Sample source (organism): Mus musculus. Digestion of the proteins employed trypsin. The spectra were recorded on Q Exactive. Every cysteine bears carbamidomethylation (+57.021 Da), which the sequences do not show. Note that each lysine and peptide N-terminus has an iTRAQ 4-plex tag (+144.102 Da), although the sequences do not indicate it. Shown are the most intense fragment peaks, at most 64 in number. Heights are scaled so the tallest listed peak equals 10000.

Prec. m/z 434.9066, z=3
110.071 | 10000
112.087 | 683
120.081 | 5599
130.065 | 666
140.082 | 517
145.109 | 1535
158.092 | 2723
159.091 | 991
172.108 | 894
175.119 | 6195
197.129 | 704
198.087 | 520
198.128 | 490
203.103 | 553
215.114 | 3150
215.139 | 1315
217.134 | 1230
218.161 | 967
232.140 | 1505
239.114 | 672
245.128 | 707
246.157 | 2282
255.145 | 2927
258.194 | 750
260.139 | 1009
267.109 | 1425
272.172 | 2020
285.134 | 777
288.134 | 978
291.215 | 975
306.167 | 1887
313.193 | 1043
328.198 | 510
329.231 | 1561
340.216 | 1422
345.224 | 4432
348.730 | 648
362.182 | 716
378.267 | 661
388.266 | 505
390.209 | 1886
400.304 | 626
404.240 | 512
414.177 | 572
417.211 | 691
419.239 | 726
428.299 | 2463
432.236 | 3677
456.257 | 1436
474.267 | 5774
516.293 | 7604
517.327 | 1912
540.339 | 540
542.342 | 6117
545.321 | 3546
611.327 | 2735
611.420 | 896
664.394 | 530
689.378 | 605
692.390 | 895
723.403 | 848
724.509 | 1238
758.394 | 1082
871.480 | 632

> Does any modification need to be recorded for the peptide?
No, nothing to report.

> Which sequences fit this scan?
TWLFHEIGR
Assignment confidence: 99%

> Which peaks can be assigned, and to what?
110.07,imm H
112.09,imm R-NH3
120.08,imm F
145.11,cleaved tag
158.09,y1-NH3+
159.09,imm W
175.12,y1+
215.11,y2-NH3+
218.16,a1+
232.14,y2+
239.11,HE-CO internal
246.16,b1+
267.11,HE internal
285.13,FH internal
306.17,y5++
328.20,y3-NH3+
345.22,y3+
404.24,a2+
414.18,FHE internal
432.24,b2+
456.26,y4-H2O+
474.27,y4+
517.33,a3+
545.32,b3+
611.33,y5+
664.39,a4+
692.39,b4+
758.39,y6+
871.48,y7+

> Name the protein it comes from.
Outer dynein arm-docking complex subunit 4 (Odad4, Q9D4B2), residues 395 to 403.

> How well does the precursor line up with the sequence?
The calculated value is m/z 434.9074, and the resulting error is -1.7 ppm.

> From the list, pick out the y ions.
y1, y2, y3, y4, y5, y6 and y7.